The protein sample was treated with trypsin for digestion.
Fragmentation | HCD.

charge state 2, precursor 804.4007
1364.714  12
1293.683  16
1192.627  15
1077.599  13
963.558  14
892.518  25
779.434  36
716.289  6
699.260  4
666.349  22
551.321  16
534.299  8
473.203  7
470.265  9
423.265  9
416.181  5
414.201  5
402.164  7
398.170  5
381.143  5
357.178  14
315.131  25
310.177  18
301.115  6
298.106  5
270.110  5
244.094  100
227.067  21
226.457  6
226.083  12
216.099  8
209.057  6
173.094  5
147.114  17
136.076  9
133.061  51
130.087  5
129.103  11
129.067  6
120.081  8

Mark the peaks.
  147.114 y1 +K
  310.177 y2 +Y
  423.265 y3 +L
  551.321 y4 +Q
  666.349 y5 +D
  779.434 y6 +L
  892.518 y7 +I
  963.558 y8 +A
  1077.599 y9 +N
  1192.627 y10 +D
  1293.683 y11 +T
  1364.714 y12 +A
  244.094 b2 +DQ
  315.131 b3 +A
  416.181 b4 +T
  716.289 b7 +DNA
  129.103 y1-18
  130.087 y1-17
  534.299 y4-17
  226.083 b2-18
  227.067 b2-17
  298.106 b3-17
  398.170 b4-18
  699.260 b7-17
  216.099 a2
  173.094 int AT
  301.115 int DNA
  357.178 int LDQ
  402.164 int ATDN
  414.201 int DNAI
  470.265 int ILDQ
  136.076 Y immonium

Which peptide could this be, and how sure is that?
1. DQATDNAILDQLYK, 99%

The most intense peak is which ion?
Identity of m/z 244.094: b2 - the first 2 residues (DQ), charge 1+.

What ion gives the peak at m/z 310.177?
Ion: y2. m/z: 310.177. Corresponds to the last 2 residues (YK), charge 1+.

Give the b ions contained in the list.
b2, b3, b4 and b7.